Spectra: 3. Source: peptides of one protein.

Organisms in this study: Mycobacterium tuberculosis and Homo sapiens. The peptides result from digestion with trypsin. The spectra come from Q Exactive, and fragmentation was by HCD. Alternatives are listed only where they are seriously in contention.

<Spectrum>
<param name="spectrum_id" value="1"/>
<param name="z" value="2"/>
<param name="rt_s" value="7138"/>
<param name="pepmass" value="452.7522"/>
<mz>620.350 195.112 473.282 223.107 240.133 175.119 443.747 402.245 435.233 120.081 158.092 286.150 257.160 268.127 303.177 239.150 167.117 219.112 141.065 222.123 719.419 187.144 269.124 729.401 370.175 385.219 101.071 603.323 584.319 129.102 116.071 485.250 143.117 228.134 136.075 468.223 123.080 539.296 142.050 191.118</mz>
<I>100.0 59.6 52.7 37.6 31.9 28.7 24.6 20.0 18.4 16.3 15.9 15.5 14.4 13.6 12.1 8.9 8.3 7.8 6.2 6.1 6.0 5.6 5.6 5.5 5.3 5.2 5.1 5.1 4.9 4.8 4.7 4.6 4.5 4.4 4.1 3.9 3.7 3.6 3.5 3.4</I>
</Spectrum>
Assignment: (cam)-QVFAVQR
Confidence in the match: good, 85%
Could also be: another sequence or form (speculative, 15%)
Labelled peaks: 101.071: Imm-Q | 120.081: Imm-F | 158.092: a1 | 175.119: y1 | 191.118: internal FA-CO | 219.112: internal FA | 228.134: internal VQ | 257.160: a2 | 268.127: b2-NH3 | 286.150: y2-NH3 | 303.177: y2 | 385.219: y3-NH3 | 402.245: y3 | 443.747: parent-H2O++ | 473.282: y4 | 485.250: b4-H2O | 584.319: b5-H2O | 603.323: y5-NH3 | 620.350: y5 | 719.419: y6

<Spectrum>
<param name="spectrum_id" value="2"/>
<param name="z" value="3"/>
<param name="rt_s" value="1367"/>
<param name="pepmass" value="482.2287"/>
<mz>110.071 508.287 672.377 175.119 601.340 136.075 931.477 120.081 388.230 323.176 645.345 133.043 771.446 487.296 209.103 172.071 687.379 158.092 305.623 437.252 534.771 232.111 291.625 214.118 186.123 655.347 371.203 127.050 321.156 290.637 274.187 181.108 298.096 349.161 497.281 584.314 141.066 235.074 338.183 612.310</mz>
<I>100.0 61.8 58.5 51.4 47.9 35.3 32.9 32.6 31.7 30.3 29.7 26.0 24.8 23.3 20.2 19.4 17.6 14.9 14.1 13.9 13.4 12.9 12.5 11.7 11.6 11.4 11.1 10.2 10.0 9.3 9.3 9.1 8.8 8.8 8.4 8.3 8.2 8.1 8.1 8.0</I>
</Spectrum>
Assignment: M(ox)SAAHC(cam)VANVNVR
Confidence in the match: firm, 99%
Labelled peaks: 110.071: Imm-H | 133.043: Imm-C(cam) | 158.092: y1-NH3 | 175.119: y1 | 181.108: internal AH-CO | 186.123: internal NV-CO | 209.103: internal AH | 214.118: internal NV | 235.074: b2 | 274.187: y2 | 298.096: internal HC(cam) | 371.203: y3-NH3 | 388.230: y3 | 487.296: y4 | 534.771: y9++ | 584.314: y5-NH3 | 601.340: y5 | 655.347: y6-NH3 | 672.377: y6 | 771.446: y7 | 931.477: y8

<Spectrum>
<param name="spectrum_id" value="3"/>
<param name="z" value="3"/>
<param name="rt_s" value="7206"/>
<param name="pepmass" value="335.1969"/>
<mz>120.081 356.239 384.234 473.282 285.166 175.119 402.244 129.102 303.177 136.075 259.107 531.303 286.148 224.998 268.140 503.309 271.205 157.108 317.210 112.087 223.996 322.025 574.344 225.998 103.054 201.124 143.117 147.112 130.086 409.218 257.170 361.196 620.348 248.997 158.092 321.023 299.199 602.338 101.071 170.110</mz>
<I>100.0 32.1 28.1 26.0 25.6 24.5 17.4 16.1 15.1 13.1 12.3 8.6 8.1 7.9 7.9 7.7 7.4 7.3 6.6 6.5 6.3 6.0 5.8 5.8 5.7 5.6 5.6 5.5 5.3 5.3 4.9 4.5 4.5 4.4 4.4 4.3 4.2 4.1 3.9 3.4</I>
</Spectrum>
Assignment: RQVFAVQR
Confidence in the match: firm, 99%
Labelled peaks: 101.071: Imm-Q | 112.087: Imm-R-NH3 | 120.081: Imm-F | 157.108: y1-H2O | 158.092: y1-NH3 | 175.119: y1 | 257.170: a2 | 268.140: b2-NH3 | 285.166: b2 | 286.148: y2-NH3 | 303.177: y2 | 356.239: a3 | 384.234: b3 | 402.244: y3 | 473.282: y4 | 503.309: a4 | 531.303: b4 | 574.344: a5 | 602.338: b5 | 620.348: y5

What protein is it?
Neutrophil elastase (ELANE, P08246, Homo sapiens).

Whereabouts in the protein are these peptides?
MSAAHCVANVNVR (66-78), RQVFAVQR (96-103), QVFAVQR (97-103).

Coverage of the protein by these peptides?
8% (21 of 267 residues).